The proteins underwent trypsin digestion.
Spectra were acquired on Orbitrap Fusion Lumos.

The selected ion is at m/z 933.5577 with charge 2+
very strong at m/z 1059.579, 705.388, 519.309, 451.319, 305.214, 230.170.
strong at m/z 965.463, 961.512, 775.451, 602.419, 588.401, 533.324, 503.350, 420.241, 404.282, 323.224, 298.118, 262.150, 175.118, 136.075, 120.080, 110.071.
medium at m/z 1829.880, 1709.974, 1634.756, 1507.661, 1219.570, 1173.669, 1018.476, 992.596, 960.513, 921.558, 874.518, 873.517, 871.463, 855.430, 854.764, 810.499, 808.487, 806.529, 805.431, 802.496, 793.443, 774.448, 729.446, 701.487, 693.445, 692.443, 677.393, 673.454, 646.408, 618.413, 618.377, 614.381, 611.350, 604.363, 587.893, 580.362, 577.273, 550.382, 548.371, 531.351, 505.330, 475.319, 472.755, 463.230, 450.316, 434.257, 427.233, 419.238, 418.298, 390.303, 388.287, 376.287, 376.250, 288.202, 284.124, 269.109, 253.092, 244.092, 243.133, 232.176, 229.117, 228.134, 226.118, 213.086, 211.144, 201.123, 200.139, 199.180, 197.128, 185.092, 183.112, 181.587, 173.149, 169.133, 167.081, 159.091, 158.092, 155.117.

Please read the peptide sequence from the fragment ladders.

A neutral mass of 1865.101 Da follows from the precursor at m/z 933.5577 with charge 2+.

y series, reading in from the C-terminus, initial value water plus a proton (19.018):
y1 451.319: +432.301 = K(+304.21)
y2 580.362: +129.043 = E
y3 693.445: +113.083 = L/I
y4 806.529: +113.084 = L/I
y5 921.558: +115.029 = D
y6 992.596: +71.038 = A
Remaining mass between the last y ion and MH+: 873.51 = a gap of unknown composition

Reading the b ions from the N-terminus, with a proton (1.007) as the start:
b1 420.241: +419.234 = D with the terminal +304.21
b2 533.324: +113.083 = L/I
b3 646.408: +113.084 = L/I
b4 775.451: +129.043 = E
b5 874.518: +99.067 = V
b? 1173.669: +299.151 = a gap that fits L/I + W (order open)
Mass difference, last b ion to MH+ minus H2O: 674.43 = a gap of unknown composition

Matched to [TMTpro]-DLLEVADILEK[TMTpro], 1865.101 Da calc. Caveat: nothing in these steps tells L from I.

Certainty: almost certain, 99%
What each peak is: 451.319 y1; 305.214 whole tag; 420.241 b1; 775.451 b4; 533.324 b2; 693.445 y3; 646.408 b3; 580.362 y2; 1173.669 b8; 874.518 b5; 505.330 a2; 806.529 y4; 921.558 y5; 618.413 a3; 992.596 y6